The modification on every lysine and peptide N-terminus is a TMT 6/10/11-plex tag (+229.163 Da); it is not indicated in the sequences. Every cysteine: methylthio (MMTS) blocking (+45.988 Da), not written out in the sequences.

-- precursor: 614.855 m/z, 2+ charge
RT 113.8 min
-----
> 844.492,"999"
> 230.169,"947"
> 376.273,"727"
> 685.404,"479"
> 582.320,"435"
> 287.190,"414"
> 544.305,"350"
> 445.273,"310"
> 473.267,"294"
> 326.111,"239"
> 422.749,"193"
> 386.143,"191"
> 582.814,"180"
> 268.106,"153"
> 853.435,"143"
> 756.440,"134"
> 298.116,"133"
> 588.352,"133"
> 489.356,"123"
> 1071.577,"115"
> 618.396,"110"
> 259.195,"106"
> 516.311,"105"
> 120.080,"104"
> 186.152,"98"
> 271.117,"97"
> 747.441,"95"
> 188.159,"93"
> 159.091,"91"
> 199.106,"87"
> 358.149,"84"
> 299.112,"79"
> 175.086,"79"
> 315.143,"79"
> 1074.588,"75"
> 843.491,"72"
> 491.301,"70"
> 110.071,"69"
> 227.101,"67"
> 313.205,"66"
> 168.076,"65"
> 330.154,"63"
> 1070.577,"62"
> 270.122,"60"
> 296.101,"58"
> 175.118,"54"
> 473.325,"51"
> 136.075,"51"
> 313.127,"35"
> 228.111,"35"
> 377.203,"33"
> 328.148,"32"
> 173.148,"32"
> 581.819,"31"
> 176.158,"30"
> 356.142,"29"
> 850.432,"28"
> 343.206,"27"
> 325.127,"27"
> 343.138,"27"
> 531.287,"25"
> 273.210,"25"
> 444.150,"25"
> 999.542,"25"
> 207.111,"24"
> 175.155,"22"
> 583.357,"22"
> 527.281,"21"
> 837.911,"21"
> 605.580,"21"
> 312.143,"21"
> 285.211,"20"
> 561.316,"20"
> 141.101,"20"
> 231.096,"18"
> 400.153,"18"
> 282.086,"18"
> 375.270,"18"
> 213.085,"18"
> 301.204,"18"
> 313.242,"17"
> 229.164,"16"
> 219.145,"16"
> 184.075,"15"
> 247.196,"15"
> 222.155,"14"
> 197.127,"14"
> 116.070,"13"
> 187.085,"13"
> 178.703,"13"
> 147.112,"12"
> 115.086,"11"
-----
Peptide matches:
#1 GWAPPDK - confident, 99%
Matched intensity: 44%
Measured neutral mass: 1227.695 Da
Order taken from the database: none
Fragment annotation:
m/z 376.27: y1
m/z 491.30: y2
m/z 588.35: y3
m/z 685.40: y4
m/z 343.21: y4++
m/z 756.44: y5
m/z 287.19: b1
m/z 473.27: b2
m/z 544.31: b3
m/z 853.44: b6
m/z 259.20: a1
m/z 445.27: a2
m/z 516.31: a3
m/z 159.09: W immonium
m/z 230.17: tag ion

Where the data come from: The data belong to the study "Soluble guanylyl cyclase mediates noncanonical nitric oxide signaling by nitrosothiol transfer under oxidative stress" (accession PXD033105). The study covers Mus musculus and Rattus norvegicus. The proteins had been digested by trypsin. Note that the instrument was Q Exactive HF.